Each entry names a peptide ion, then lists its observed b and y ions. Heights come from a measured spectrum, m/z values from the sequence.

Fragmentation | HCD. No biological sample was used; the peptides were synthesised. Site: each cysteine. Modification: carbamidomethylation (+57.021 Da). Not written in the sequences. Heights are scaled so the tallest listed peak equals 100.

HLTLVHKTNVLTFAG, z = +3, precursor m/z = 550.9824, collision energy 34
147.076:62 = y2
251.150:100 = b2
294.145:15 = y3
351.208:3 = b6++
352.198:13 = b3
415.256:5 = b7++
465.282:14 = b4
465.780:3 = b8++
522.801:16 = b9++
564.350:22 = b5
572.335:33 = b10++
628.877:21 = b11++
679.401:30 = b12++
701.409:13 = b6
752.935:5 = b13++
1143.663:3 = b10

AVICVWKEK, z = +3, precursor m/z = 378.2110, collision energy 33
147.113:22 = y1
171.113:36 = b2
276.155:42 = y2
284.197:2 = b3
295.668:1 = y4++
345.203:2 = y5++
404.250:82 = y3
425.218:42 = y6++
444.228:29 = b4
481.760:12 = y7++
543.296:18 = b5
590.330:100 = y4
689.398:64 = y5
849.429:86 = y6
962.513:4 = y7

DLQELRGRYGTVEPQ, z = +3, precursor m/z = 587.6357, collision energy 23
147.076:4 = y1
244.129:41 = y2
645.333:2 = b11++
694.868:10 = b12++
759.389:100 = b13++
766.894:2 = y13++
807.915:3 = b14++

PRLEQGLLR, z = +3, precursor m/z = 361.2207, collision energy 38
127.584:4 = b2++
175.119:75 = y1
184.126:4 = b3++
248.648:8 = b4++
254.161:100 = b2
288.203:67 = y2
367.245:14 = b3
401.287:19 = y3
458.309:53 = y4
492.801:3 = y8++
496.288:35 = b4
586.367:7 = y5
624.346:3 = b5
681.368:11 = b6
715.410:2 = y6
794.452:1 = b7

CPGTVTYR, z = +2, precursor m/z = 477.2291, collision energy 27
175.119:8 = y1
258.091:13 = b2
315.112:13 = b3
338.182:9 = y2
397.214:78 = y7++
416.160:8 = b4
439.230:41 = y3
515.228:2 = b5
538.298:45 = y4
639.346:28 = y5
696.367:100 = y6
793.420:35 = y7

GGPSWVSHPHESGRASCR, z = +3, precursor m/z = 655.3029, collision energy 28
175.119:4 = y1
299.135:9 = b4
397.190:5 = y7++
485.214:5 = b5
530.241:4 = y9++
578.767:55 = y10++
584.283:4 = b6
647.297:33 = y11++
690.813:100 = y12++
740.347:90 = y13++
808.374:9 = b8
833.387:42 = y14++
876.903:29 = y15++

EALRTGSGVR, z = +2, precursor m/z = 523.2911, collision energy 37
175.119:100 = y1
201.087:29 = b2
314.171:4 = b3
331.209:7 = y3
366.709:7 = y7++
418.241:7 = y4
423.251:12 = y8++
458.770:65 = y9++
470.272:13 = b4
475.262:42 = y5
571.320:3 = b5
576.310:81 = y6
628.341:4 = b6
715.373:44 = b7
732.411:3 = y7
772.395:49 = b8
871.463:30 = b9

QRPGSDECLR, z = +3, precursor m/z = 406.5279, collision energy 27
175.119:40 = y1
220.124:1 = b4++
224.620:8 = y3++
263.640:3 = b5++
285.167:20 = b2
288.203:48 = y2
289.142:2 = y4++
321.154:2 = b6++
346.655:3 = y5++
385.675:3 = b7++
390.171:1 = y6++
439.241:13 = b4
448.234:100 = y3
467.208:32 = y8++
526.273:11 = b5
545.259:20 = y9++
577.276:61 = y4
641.300:21 = b6
692.303:25 = y5
770.343:7 = b7
779.335:6 = y6
836.357:12 = y7
933.409:9 = y8

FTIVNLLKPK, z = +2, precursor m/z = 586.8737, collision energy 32
147.113:24 = y1
244.166:79 = y2
249.123:62 = b2
356.739:4 = y6++
362.207:14 = b3
372.261:38 = y3
406.274:11 = y7++
461.276:4 = b4
462.816:18 = y8++
485.345:25 = y4
513.340:22 = y9++
575.319:4 = b5
598.429:16 = y5
688.403:5 = b6
712.472:86 = y6
801.487:6 = b7
811.540:100 = y7
924.624:58 = y8
1025.672:17 = y9

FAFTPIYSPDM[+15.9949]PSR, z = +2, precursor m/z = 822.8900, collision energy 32
175.119:3 = y1
219.113:69 = b2
359.204:13 = y3
366.181:31 = b3
467.229:17 = b4
506.239:27 = y4
564.282:3 = b5
589.779:23 = y10++
640.303:5 = y11++
718.319:33 = y6
805.351:44 = y7
968.414:57 = y8
1081.498:13 = y9
1178.551:100 = y10
1279.599:8 = y11
1426.667:3 = y12

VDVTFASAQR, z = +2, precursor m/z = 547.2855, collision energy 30
175.119:5 = y1
215.103:51 = b2
303.178:4 = y2
314.171:20 = b3
340.180:5 = y6++
374.215:10 = y3
390.704:4 = y7++
415.219:12 = b4
440.238:2 = y8++
461.247:38 = y4
532.284:73 = y5
562.287:2 = b5
633.324:2 = b6
679.352:92 = y6
780.400:100 = y7
791.393:1 = b8
879.468:33 = y8
919.452:4 = b9
994.495:21 = y9

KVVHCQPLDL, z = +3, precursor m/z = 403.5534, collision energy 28
132.102:92 = y1
228.171:2 = b2
247.129:41 = y2
312.668:3 = b5++
327.239:11 = b3
376.697:100 = b6++
425.224:81 = b7++
464.298:15 = b4
481.766:24 = b8++
539.279:69 = b9++
624.329:8 = b5
752.387:60 = b6